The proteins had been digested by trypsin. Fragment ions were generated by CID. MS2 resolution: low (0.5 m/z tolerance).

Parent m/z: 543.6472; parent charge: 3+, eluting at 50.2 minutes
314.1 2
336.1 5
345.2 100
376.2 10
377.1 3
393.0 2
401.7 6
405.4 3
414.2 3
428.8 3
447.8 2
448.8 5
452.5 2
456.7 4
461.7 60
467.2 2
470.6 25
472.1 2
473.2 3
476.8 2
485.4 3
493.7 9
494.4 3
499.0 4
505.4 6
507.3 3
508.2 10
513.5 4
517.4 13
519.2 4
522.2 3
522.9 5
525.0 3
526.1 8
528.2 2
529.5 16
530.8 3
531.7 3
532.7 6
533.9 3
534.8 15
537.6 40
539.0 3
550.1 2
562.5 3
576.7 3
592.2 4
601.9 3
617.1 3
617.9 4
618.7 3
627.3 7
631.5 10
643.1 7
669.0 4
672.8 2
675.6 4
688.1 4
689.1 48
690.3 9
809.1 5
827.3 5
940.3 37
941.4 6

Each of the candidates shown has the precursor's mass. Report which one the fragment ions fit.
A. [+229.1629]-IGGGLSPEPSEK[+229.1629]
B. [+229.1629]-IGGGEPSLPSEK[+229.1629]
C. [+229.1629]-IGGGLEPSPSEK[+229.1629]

The answer is [+229.1629]-IGGGEPSLPSEK[+229.1629], option B.

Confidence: 98%
Peak identities: 345.2 (y4^2+), 376.2 (y1), 377.1 (y1 isotope), 461.7 (b8-H2O^2+), 470.6 (b8^2+), 493.7 (y7^2+), 537.6 (precursor-H2O^3+), 592.2 (y3), 643.1 (b5), 689.1 (y4), 690.3 (y4 isotope), 827.3 (b7), 940.3 (b8), 941.4 (b8 isotope)